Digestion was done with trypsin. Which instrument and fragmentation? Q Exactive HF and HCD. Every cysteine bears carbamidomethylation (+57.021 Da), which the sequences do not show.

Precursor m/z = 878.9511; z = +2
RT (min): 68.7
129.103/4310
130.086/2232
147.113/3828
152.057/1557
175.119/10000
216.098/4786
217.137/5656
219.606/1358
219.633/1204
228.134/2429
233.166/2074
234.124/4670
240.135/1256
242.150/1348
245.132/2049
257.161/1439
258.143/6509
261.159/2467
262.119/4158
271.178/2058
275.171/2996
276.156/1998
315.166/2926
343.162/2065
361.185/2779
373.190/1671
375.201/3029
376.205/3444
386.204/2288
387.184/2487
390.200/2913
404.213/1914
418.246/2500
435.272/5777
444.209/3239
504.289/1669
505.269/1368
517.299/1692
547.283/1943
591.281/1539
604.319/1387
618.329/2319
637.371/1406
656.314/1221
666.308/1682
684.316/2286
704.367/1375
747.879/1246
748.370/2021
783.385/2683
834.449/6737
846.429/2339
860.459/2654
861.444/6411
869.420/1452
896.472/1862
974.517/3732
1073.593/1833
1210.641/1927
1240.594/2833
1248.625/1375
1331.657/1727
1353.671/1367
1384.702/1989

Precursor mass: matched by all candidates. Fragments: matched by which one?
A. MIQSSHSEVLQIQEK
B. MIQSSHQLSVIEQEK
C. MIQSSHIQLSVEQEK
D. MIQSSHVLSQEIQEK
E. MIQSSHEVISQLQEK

The answer is D, MIQSSHVLSQEIQEK.

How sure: 0.99
Annotated peaks:
m/z 129.10: y1-H2O
m/z 130.09: y1-NH3
m/z 147.11: y1
m/z 217.14: a2
m/z 245.13: b2
m/z 258.14: y2-H2O
m/z 276.16: y2
m/z 373.19: b3
m/z 386.20: y3-H2O
m/z 387.18: y3-NH3
m/z 404.21: y3
m/z 517.30: y4
m/z 547.28: b10-H2O++
m/z 656.31: a6
m/z 666.31: b6-H2O
m/z 684.32: b6
m/z 747.88: y13-H2O++
m/z 748.37: y13-NH3++
m/z 783.39: b7
m/z 861.44: y7
m/z 896.47: b8
m/z 974.52: y8
m/z 1073.59: y9
m/z 1210.64: y10
m/z 1240.59: b11
m/z 1353.67: b12
m/z 1384.70: y12